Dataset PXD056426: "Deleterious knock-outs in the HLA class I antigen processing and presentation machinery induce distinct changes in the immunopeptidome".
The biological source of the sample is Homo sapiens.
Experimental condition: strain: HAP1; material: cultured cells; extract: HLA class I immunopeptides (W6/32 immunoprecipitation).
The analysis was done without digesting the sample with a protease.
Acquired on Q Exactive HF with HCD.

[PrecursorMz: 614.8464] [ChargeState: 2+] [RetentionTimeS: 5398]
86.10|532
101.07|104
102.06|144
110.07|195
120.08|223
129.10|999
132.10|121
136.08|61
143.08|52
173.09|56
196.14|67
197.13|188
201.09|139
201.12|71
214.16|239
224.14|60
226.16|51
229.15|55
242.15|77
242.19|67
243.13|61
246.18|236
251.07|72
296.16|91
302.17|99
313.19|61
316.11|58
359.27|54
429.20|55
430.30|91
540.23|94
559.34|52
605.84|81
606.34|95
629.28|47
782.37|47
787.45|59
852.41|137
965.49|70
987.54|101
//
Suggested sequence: QLAEDIEALKV (99%)
Formula: C54H93N13O19 | Theoretical neutral mass: 1227.6711 Da | Precursor error: +5.8 ppm | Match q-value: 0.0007 | From protein: Transmembrane and coiled-coil domain protein 3 (TMCC3, Q9ULS5) | Species: Homo sapiens | Precursor neutral mass: 1227.678 Da | Order not fixed by the main ion series: Q1-L2, D5-I6, K10-V11
Fragment assignments:
86.10 → immonium L/I
214.16 → a2+
246.18 → y2+
102.06 → immonium E
201.09 → int AE
852.41 → b8-H2O+
101.07 → a1+
987.54 → y9+
606.34 → prec-H2O++ 13C
540.23 → b5-NH3+
296.16 → b3-NH3+
430.30 → y4+
605.84 → prec-H2O++
242.15 → b2+
965.49 → b9-H2O+
242.19 → int LK
313.19 → b3+
243.13 → int IE
224.14 → b2-H2O+
787.45 → y7+
316.11 → int AED
173.09 → int AE-CO
429.20 → int LAED
229.15 → y2-NH3+
359.27 → y3+
559.34 → y5+